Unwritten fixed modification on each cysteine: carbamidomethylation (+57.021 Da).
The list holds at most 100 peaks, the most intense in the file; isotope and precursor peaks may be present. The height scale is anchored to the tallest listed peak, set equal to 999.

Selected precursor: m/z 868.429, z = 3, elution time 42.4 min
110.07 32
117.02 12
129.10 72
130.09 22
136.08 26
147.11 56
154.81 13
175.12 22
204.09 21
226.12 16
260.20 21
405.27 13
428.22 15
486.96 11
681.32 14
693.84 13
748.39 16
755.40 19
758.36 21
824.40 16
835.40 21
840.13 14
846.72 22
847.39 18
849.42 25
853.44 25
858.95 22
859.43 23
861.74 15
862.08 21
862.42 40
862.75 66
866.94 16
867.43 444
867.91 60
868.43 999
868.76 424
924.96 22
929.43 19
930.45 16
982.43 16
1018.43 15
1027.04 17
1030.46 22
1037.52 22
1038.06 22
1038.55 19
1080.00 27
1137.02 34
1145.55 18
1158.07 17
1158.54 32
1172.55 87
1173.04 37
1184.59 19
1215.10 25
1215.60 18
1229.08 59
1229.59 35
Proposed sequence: LQRELDEATESNEAMGREVNALK - fairly confident
PTMs: none | Molecular formula: C106H179N33O41S | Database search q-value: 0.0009 | Precursor neutral mass: 2602.265 Da
Assignments: 147.11 (y1+); 260.20 (y2+); 924.96 (y17++); 755.40 (b6+); 693.84 (b12++); 758.36 (b13++); 1030.46 (b18++); 1080.00 (b19++); 1137.02 (b20++); 1172.55 (b21++); 1229.08 (b22++); 129.10 (y1-H2O+); 130.09 (y1-NH3+); 862.42 (precursor-H2O+++); 868.43 (precursor+++); 862.75 (precursor-H2O+++ iso1); 868.76 (precursor+++ iso1); 1229.59 (b22++ iso1)

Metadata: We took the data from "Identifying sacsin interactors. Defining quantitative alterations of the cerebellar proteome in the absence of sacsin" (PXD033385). The study's record names Homo sapiens and Mus musculus. Recorded for this sample: strain: C57BL/6; material: cerebellum; genotype: Sacs knockout; extract: whole tissue lysate (8 M urea); method: Orbitrap Exploris 480. Enzymatic digestion was performed using trypsin. Fragmented by HCD.